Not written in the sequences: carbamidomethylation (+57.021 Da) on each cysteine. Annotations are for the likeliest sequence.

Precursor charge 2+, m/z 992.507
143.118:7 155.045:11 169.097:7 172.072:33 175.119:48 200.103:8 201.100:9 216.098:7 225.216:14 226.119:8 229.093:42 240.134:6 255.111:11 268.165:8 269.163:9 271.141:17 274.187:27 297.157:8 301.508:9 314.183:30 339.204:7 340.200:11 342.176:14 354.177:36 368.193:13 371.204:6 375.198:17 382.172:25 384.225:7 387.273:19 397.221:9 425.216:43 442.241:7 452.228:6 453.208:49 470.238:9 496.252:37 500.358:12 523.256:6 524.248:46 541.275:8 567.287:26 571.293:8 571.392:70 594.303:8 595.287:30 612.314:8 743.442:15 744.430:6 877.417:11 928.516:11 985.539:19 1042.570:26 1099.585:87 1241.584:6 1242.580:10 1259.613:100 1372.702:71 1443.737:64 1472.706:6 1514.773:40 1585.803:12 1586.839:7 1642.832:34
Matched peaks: none made
Match: no confident match

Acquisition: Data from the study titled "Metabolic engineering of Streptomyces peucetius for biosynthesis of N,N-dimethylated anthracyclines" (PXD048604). This sample is of Streptomyces peucetius subsp. caesius origin. Enzymatic digestion was performed using trypsin. MS/MS on Q Exactive HF, fragmentation by HCD.